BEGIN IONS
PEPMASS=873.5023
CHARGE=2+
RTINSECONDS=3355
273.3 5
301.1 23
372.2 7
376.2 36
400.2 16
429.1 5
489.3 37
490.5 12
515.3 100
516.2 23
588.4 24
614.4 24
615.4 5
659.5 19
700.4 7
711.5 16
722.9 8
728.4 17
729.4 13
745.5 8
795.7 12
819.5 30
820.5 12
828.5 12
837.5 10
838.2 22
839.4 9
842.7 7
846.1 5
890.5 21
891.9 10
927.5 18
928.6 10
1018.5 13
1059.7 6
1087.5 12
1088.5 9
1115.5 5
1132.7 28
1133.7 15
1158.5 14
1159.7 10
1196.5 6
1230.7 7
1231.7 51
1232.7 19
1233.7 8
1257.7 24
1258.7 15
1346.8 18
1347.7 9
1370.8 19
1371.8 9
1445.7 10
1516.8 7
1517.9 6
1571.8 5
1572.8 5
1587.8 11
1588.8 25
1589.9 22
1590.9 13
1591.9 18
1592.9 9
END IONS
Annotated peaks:
- 273.3: a1
- 301.1: b1
- 372.2: a2
- 376.2: y1
- 400.2: b2
- 489.3: y2
- 515.3: b3
- 516.2: b3 M+1
- 588.4: y3
- 614.4: b4
- 615.4: b4 M+1
- 659.5: y4
- 700.4: a5
- 711.5: b5-NH3
- 728.4: b5
- 819.5: y5
- 820.5: y5 M+1
- 828.5: a6
- 839.4: b6-NH3
- 890.5: y6
- 927.5: b7
- 928.6: b7 M+1
- 1018.5: y7
- 1059.7: a8
- 1087.5: b8
- 1088.5: b8 M+1
- 1115.5: y8-NH3
- 1132.7: y8
- 1133.7: y8 M+1
- 1158.5: b9
- 1159.7: b9 M+1
- 1231.7: y9
- 1232.7: y9 M+1
- 1257.7: b10
- 1258.7: b10 M+1
- 1346.8: y10
- 1347.7: y10 M+1
- 1370.8: b11
- 1371.8: b11 M+1
- 1445.7: y11
Possible peptides: {"[+229.1629]-AVDVNQAC[+57.0215]AVLK[+229.1629]": "confident, 99%"}
PTMs: a TMT 6/10/11-plex tag on the N-terminus, carbamidomethylation on C8 and a TMT 6/10/11-plex tag on K12 | Chemical formula: C70[13C]8H134N18[15N]2O22S | Error: -0.6 ppm | Intensity explained: 75% | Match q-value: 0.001 | Residues the ladder does not order: none

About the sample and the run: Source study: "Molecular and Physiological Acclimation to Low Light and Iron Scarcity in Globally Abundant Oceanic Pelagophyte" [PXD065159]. Sampled organism(s): Pelagomonas calceolata. Recorded for this sample: strain: CCMP1756; material: cells; medium: Aquil synthetic seawater; mixed conditions: iron replete, deplete and resupply at high and low light, day and night, plus pooled reference; fraction: 10. Protein digestion was performed with trypsin. The fragmentation method was CID, and the measurements were made on LTQ Orbitrap Velos. Fragments were measured at unit resolution, so match them within 0.5 m/z.